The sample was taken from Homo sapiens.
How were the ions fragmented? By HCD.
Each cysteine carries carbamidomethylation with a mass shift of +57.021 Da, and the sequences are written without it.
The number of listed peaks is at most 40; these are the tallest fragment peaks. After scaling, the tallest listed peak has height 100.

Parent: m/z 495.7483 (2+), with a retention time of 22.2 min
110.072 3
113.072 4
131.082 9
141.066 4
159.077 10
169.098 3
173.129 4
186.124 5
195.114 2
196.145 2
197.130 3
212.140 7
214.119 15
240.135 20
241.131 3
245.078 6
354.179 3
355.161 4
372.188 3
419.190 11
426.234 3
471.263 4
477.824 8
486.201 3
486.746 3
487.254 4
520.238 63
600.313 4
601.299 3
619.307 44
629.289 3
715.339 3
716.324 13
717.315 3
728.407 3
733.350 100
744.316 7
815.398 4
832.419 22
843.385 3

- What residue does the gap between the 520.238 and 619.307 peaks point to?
  The peaks are 99.069 apart, matching valine (V) with residue mass 99.068.

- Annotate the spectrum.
  131.082 [a2], 141.066 [b2-H2O], 159.077 [b2], 186.124 [internal-VN-CO], 214.119 [internal-VN], 240.135 [b3-H2O], 245.078 [y2-H2O], 354.179 [b4-H2O], 355.161 [b4-NH3], 372.188 [b4], 419.190 [y3], 471.263 [b5], 486.746 [p-H2O++], 520.238 [y4], 601.299 [y5-H2O], 619.307 [y5], 715.339 [y6-H2O], 716.324 [y6-NH3], 728.407 [b7], 733.350 [y6], 815.398 [y7-NH3], 832.419 [y7]

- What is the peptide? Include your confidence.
  GTVNVTRED
Match confidence: 99%

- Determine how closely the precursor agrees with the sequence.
  That is an error of +4.3 ppm, since the calculated m/z is 495.7462.

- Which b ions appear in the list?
  b2, b4, b5 and b7.

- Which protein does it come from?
  cGMP-dependent protein kinase 1 (PRKG1, Q13976), residues 264 to 272.

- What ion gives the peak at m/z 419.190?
  The ion observed at m/z 419.190 is y3. It represents the last 3 residues (RED), charge 1+.